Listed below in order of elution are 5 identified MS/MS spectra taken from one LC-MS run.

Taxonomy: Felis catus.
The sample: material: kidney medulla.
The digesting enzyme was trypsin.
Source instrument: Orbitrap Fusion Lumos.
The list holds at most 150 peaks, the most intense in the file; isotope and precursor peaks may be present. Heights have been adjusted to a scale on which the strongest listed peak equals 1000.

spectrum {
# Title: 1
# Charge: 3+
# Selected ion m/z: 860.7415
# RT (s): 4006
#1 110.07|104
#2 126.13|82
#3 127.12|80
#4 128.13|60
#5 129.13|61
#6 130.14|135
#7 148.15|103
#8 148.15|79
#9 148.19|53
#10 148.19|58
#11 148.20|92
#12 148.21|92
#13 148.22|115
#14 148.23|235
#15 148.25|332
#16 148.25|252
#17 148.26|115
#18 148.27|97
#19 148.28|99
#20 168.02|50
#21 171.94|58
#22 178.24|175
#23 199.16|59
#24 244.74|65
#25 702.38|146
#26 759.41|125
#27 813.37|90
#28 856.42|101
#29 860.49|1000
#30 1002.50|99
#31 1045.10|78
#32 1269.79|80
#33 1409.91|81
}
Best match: [TMT6plex]-C[Carbamidomethyl]QIAGWGHQDENVSGYSSSLR, very likely
Labelled peaks:
  856.42 y8
  702.38 b4
  759.41 b5
  1002.50 b7
  813.37 b12++
  110.07 imm(H)
  126.13 tag reporter
  127.12 tag reporter
  128.13 tag reporter
  129.13 tag reporter
  130.14 tag reporter

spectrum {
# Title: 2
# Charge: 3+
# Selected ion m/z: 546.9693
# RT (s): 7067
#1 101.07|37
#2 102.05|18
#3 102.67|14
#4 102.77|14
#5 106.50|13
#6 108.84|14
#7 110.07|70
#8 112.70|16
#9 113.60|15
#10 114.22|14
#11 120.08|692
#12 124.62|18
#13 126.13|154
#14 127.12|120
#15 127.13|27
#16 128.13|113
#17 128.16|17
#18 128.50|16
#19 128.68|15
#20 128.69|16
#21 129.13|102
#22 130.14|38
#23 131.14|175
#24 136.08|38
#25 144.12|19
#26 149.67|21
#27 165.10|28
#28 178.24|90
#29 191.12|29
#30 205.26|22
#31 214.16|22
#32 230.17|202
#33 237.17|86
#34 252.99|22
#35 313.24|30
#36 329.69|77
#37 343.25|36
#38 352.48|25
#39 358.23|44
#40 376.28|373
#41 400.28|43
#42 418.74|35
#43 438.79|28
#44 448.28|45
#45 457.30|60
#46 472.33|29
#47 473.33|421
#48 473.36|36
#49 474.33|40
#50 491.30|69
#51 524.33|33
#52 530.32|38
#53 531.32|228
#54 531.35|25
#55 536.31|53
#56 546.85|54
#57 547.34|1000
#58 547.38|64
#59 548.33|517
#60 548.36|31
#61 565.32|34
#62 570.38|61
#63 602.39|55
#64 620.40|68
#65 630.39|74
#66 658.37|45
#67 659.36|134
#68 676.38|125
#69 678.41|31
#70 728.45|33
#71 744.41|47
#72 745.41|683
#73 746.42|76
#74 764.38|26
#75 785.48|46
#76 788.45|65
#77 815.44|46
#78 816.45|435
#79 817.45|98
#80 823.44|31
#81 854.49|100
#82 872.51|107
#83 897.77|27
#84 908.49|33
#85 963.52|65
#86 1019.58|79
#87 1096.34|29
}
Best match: [TMT6plex]-LGMVDAFQGDK[TMT6plex], near certain
Labelled peaks:
  376.28 y1
  491.30 y2
  676.38 y4
  343.25 b1
  400.28 b2
  531.32 b3
  630.39 b4
  745.41 b5
  816.45 b6
  963.52 b7
  530.32 y3-H2O
  658.37 y4-H2O
  659.36 y4-NH3
  329.69 y4-H2O++
  602.39 a4
  788.45 a6
  101.07 imm(Q)
  120.08 imm(F)
  230.17 intact tag
  126.13 tag reporter
  127.12 tag reporter
  127.13 tag reporter
  128.13 tag reporter
  129.13 tag reporter
  130.14 tag reporter
  131.14 tag reporter
  746.42 b5 M+1
  817.45 b6 M+1
Another precursor seems to contribute: [TMT6plex]-QVIGTGSFFPK[TMT6plex], 3+, precursor 546.99. Ions: b2 457.30, y2 473.33, b3 570.38, y3 620.40, b5 728.45, b6 785.48, y5 854.49, b7 872.51, b8 1019.58

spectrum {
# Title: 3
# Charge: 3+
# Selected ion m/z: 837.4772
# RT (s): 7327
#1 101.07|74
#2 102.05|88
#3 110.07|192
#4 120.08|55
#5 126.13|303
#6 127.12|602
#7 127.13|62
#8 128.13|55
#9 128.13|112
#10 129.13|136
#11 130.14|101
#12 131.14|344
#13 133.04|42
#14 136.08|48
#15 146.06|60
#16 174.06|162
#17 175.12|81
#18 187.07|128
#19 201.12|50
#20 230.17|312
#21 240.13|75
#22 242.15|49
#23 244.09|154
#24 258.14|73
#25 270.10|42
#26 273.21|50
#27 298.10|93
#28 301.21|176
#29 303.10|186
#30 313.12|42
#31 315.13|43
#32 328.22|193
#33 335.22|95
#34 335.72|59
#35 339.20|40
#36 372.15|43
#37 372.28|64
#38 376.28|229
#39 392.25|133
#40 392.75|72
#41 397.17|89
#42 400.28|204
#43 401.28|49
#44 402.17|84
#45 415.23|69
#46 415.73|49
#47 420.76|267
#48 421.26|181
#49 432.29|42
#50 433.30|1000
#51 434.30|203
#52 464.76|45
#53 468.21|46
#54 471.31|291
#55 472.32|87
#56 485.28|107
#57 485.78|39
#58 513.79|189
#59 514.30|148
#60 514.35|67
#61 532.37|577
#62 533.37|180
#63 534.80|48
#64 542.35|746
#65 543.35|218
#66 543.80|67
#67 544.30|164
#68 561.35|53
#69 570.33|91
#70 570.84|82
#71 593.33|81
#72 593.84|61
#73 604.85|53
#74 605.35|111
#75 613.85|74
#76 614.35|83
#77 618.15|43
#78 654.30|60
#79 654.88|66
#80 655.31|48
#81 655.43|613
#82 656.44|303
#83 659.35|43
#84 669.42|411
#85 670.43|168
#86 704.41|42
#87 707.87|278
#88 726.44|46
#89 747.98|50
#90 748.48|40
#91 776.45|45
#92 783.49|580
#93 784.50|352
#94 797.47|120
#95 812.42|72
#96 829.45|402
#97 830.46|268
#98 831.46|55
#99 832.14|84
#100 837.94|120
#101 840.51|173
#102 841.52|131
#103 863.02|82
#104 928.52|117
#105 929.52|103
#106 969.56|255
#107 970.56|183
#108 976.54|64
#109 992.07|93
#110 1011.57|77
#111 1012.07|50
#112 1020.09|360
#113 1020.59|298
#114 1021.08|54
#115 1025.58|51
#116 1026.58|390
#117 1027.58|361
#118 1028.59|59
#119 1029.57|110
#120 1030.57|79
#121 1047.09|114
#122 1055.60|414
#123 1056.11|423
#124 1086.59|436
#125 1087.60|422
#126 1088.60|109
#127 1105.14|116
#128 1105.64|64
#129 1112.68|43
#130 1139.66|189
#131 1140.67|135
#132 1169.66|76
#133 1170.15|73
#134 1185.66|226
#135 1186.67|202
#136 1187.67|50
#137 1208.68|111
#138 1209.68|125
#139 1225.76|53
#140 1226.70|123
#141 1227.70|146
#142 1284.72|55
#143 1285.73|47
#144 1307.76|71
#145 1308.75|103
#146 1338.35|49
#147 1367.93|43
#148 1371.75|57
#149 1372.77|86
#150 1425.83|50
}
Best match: [TMT6plex]-AVAALQGEGLSVVGTVC[Carbamidomethyl]HVGK[TMT6plex], near certain
Labelled peaks:
  376.28 y1
  433.30 y2
  532.37 y3
  669.42 y4
  335.22 y4++
  829.45 y5
  415.23 y5++
  928.52 y6
  464.76 y6++
  1029.57 y7
  1086.59 y8
  543.80 y8++
  1185.66 y9
  593.33 y9++
  1284.72 y10
  1371.75 y11
  301.21 b1
  400.28 b2
  471.31 b3
  542.35 b4
  655.43 b5
  783.49 b6
  840.51 b7
  969.56 b8
  1026.58 b9
  1139.66 b10
  1226.70 b11
  514.35 y3-H2O
  812.42 y5-NH3
  1011.57 y7-H2O
  534.80 y8-H2O++
  1208.68 b11-H2O
  1307.76 b12-H2O
  273.21 a1
  372.28 a2
  187.07 int GE
  201.12 int LS
  240.13 int GLS-H2O
  242.15 int LQ
  244.09 int GEG
  258.14 int GLS
  270.10 int C[Carbamidomethyl]H-CO
  298.10 int C[Carbamidomethyl]H
  315.13 int QGE
  372.15 int QGEG
  397.17 int VC[Carbamidomethyl]H
  101.07 imm(Q)
  102.05 imm(E)
  110.07 imm(H)
  133.04 imm(C(cam))
  230.17 intact tag
  126.13 tag reporter
  127.12 tag reporter
  127.13 tag reporter
  128.13 tag reporter
  128.13 tag reporter
  129.13 tag reporter
  130.14 tag reporter
  131.14 tag reporter
  335.72 y4++ M+1
  401.28 b2 M+1
  415.73 y5++ M+1
  434.30 y2 M+1
  472.32 b3 M+1
  533.37 y3 M+1
  543.35 b4 M+1
  593.84 y9++ M+1
  656.44 b5 M+1
  670.43 y4 M+1
  784.50 b6 M+1
  830.46 y5 M+1
  831.46 y5 M+2
  841.52 b7 M+1
  929.52 y6 M+1
  970.56 b8 M+1
  1027.58 b9 M+1
  1028.59 b9 M+2
  1030.57 y7 M+1
  1087.60 y8 M+1
  1088.60 y8 M+2
  1140.67 b10 M+1
  1186.67 y9 M+1
  1187.67 y9 M+2
  1209.68 b11-H2O M+1
  1227.70 b11 M+1
  1285.73 y10 M+1
  1308.75 b12-H2O M+1
  1372.77 y11 M+1

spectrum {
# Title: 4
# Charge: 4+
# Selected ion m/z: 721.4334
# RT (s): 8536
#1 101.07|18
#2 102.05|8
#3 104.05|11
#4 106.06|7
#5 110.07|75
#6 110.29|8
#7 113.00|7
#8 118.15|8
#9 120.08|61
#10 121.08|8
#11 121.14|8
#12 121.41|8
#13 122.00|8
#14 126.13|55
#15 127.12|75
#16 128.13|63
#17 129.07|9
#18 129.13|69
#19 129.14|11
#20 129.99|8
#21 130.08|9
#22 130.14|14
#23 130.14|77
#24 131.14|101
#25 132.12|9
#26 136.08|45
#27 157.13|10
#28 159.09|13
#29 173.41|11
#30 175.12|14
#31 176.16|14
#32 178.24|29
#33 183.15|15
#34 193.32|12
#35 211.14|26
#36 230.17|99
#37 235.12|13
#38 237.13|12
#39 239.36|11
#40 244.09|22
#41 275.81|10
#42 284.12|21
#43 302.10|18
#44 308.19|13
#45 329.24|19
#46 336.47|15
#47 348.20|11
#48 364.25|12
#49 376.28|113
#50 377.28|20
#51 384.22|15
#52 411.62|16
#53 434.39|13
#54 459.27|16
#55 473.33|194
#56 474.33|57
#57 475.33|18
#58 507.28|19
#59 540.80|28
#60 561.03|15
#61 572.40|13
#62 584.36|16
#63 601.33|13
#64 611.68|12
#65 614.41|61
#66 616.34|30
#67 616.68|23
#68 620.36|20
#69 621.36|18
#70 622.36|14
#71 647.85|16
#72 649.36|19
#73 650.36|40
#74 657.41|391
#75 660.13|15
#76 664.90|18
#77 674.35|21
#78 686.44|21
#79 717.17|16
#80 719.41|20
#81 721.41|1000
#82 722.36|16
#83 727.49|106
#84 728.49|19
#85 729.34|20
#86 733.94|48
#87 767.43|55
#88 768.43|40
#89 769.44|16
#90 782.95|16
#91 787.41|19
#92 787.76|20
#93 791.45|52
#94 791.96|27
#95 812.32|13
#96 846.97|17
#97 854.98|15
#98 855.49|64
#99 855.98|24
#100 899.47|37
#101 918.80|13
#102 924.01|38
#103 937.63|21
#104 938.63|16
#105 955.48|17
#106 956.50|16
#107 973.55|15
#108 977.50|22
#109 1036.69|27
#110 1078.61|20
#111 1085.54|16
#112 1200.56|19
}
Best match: [TMT6plex]-VVSVLPIVHQDWLTGK[TMT6plex]EFK[TMT6plex], near certain
Labelled peaks:
  376.28 y1
  584.36 y6++
  733.94 y8++
  791.45 y9++
  855.49 y10++
  924.01 y11++
  616.34 y11+++
  973.55 y12++
  649.36 y12+++
  1078.61 y14++
  719.41 y14+++
  329.24 b1
  614.41 b4
  727.49 b5
  937.63 b7
  1036.69 b8
  846.97 y10-NH3++
  717.17 prec-NH3++++
  101.07 imm(Q)
  102.05 imm(E)
  110.07 imm(H)
  120.08 imm(F)
  159.09 imm(W)
  230.17 intact tag
  126.13 tag reporter
  127.12 tag reporter
  128.13 tag reporter
  129.13 tag reporter
  129.14 tag reporter
  130.14 tag reporter
  130.14 tag reporter
  131.14 tag reporter
  121.08 imm(F) M+1
  377.28 y1 M+1
  616.68 y11+++ M+1
  728.49 b5 M+1
  791.96 y9++ M+1
  938.63 b7 M+1

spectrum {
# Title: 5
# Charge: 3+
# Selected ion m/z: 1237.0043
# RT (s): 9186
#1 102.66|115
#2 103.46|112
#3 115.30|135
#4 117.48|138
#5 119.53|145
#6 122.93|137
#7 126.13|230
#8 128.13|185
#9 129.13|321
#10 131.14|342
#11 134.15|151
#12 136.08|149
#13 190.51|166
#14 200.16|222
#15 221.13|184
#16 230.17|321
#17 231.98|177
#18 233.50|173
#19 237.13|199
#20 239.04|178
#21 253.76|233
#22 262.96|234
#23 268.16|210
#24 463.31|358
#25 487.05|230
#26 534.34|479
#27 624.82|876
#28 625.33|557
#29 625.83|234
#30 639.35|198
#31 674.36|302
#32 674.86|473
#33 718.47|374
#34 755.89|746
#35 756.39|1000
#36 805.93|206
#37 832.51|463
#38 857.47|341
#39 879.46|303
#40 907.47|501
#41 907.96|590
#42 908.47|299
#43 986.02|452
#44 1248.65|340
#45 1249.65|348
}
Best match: [TMT6plex]-NLREDYLDVYVFGVGPLVNQENINALASK[TMT6plex], very likely
Labelled peaks:
  463.31 y2
  534.34 y3
  718.47 y5
  832.51 y6
  857.47 b5
  1248.65 b8
  624.82 b8++
  674.36 b9++
  755.89 b10++
  907.47 b13++
  268.16 int GPL
  136.08 imm(Y)
  230.17 intact tag
  126.13 tag reporter
  128.13 tag reporter
  129.13 tag reporter
  131.14 tag reporter
  625.33 b8++ M+1
  625.83 b8++ M+2
  674.86 b9++ M+1
  756.39 b10++ M+1
  1249.65 b8 M+1